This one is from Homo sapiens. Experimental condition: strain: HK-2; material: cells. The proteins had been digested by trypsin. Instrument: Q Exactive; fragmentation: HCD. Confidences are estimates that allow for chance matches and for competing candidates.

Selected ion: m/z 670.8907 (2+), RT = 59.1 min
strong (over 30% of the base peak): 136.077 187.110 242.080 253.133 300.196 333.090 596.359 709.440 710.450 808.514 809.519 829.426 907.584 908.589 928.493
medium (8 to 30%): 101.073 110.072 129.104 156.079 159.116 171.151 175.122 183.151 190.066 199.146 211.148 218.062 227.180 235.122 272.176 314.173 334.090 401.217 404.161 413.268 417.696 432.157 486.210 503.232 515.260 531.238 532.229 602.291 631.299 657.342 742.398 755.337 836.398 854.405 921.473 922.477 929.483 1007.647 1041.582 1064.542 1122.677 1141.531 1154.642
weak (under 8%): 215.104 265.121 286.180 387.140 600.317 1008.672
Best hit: SVLLVSNLNPER
Certainty: 99%
Monoisotopic mass: 1339.7460 Da
Precursor error: +15.6 ppm
Bond coverage: 8 of 11
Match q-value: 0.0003
Organism: Homo sapiens
Termini: one end was not made by the enzyme
Residues the ladder does not order: S1-V2, N7-L8, P10-E11
Peak assignments: y1 = 175.12 | y3 = 401.22 | y4 = 515.26 | y6 = 742.40 | y7 = 829.43 | y8 = 928.49 | y9 = 1041.58 | y10 = 1154.64 | b2 = 187.11 | b3 = 300.20 | b8-H2O = 808.51 | a2 = 159.12